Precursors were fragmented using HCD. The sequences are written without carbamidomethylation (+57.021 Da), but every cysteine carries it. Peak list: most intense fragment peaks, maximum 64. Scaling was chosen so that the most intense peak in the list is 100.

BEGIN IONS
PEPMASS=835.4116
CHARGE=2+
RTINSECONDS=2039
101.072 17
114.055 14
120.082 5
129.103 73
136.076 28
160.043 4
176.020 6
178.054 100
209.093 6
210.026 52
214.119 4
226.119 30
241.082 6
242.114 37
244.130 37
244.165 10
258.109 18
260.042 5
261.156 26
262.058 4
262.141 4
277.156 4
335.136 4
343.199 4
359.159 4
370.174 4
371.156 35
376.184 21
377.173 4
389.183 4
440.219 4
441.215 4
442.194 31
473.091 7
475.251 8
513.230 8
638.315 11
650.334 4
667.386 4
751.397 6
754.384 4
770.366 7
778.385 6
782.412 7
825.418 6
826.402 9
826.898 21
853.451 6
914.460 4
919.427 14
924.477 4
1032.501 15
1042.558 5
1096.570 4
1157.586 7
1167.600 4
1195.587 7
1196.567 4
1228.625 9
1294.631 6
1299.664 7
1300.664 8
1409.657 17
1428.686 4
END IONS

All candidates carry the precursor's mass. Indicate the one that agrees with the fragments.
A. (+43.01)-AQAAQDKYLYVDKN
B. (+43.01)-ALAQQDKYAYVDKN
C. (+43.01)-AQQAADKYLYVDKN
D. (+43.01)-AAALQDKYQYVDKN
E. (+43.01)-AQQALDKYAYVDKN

Select C ((+43.01)-AQQAADKYLYVDKN). Tally of matched b and y ions: 14 for A, 9 for B, 17 for C, 9 for D and 12 for E.

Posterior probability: 90%
What each peak is: 244.130 y2-NH3, 136.076 immonium Y, 261.156 y2, 376.184 y3, 826.898 parent-NH3++, 258.109 int. AAD, 1409.657 b12, 101.072 immonium Q, 1032.501 b9, 919.427 b8, 638.315 y5, 826.402 parent-H2O++, 1228.625 y10, 475.251 y4, 1300.664 y11 M+1, 1157.586 y9, 1195.587 b10, 1299.664 y11, 1294.631 b11, 751.397 y6, 778.385 y13++, 1042.558 y8, 914.460 y7, 370.174 b7-NH3++, 359.159 y3-NH3, 343.199 int. VDK, 650.334 y11++, 440.219 int. YLY